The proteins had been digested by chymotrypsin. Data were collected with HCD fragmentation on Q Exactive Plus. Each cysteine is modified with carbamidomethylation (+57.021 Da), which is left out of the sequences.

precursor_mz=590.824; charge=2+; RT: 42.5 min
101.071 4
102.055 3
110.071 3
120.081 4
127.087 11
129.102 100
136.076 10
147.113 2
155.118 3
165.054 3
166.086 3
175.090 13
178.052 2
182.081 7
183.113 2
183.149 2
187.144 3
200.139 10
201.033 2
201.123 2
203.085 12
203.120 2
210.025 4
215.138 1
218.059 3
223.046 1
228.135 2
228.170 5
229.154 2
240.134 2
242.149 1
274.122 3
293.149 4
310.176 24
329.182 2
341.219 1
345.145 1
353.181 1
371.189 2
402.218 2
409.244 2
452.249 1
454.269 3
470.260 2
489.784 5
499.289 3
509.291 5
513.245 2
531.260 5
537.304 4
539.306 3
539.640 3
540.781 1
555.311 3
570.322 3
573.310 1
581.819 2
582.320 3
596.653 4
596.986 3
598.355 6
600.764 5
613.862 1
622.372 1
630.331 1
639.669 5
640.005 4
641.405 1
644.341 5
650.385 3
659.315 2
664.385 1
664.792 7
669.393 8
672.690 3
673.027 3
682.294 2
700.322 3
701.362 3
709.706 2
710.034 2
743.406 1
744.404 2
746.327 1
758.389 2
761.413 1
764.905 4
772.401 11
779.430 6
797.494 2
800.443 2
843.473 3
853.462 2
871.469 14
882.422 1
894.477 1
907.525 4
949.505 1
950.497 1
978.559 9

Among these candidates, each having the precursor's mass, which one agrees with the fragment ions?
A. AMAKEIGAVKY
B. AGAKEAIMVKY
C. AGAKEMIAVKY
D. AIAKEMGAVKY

A, sequence AMAKEIGAVKY. Matched b and y fragment ions: 18 for A, 7 for B, 8 for C and 9 for D.

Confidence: 0.99
Peak labels: y2 at 310.18; b9 at 871.47; a2 at 175.09; b2 at 203.09; b8 at 772.40; imm(Y) at 136.08; y9 at 978.56; y1 at 182.08; y7 at 779.43; b5 at 531.26; b6 at 644.34; y9 2+ at 489.78; y5 at 537.30; y8 at 907.53; y2-NH3 at 293.15; y6 at 650.39; y8 2+ at 454.27; b7 at 701.36; b3 at 274.12; a9 at 843.47; imm(E) at 102.06; b5-H2O at 513.25; y3 at 409.24; b4 at 402.22; b9-H2O at 853.46; int(AKE) at 329.18; a8 at 744.40; p-H2O 2+ at 581.82; int(GAV) at 228.14; y7-H2O at 761.41; int(IGA) at 242.15; int(IGAV) at 341.22